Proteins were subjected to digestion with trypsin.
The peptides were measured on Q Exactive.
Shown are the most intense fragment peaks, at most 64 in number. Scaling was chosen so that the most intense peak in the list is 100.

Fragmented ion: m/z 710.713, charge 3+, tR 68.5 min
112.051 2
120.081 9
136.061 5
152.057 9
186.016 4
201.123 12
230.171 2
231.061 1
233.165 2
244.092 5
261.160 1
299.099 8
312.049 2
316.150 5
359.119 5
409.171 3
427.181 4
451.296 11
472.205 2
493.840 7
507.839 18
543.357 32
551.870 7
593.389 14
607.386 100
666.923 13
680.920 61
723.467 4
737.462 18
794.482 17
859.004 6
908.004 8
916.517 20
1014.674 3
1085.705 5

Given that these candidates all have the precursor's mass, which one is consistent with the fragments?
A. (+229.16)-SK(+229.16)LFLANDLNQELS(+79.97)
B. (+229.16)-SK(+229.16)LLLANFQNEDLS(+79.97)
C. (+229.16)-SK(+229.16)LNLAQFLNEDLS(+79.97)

Answer: C
b and y ions matched: 3 for A, 6 for B and 13 for C.

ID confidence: 99%
Fragment matches: b7^2 (607.386) | b8^2 (680.920) | b6^2 (543.357) | b12^2 (916.517) | b5^2 (507.839) | b9^2 (737.462) | b10^2 (794.482) | y2-98 (201.123) | b4^2 (451.296) | imm(F) (120.081) | y2 (299.099) | b12-17^2 (908.004) | b11^2 (859.004) | y3-98 (316.150) | b6 (1085.705) | int(NE) (244.092) | int(NED) (359.119) | y1 (186.016) | b5 (1014.674) | whole tag (230.171) | int(LNED) (472.205) | int(FL-28) (233.165) | int(FL) (261.160)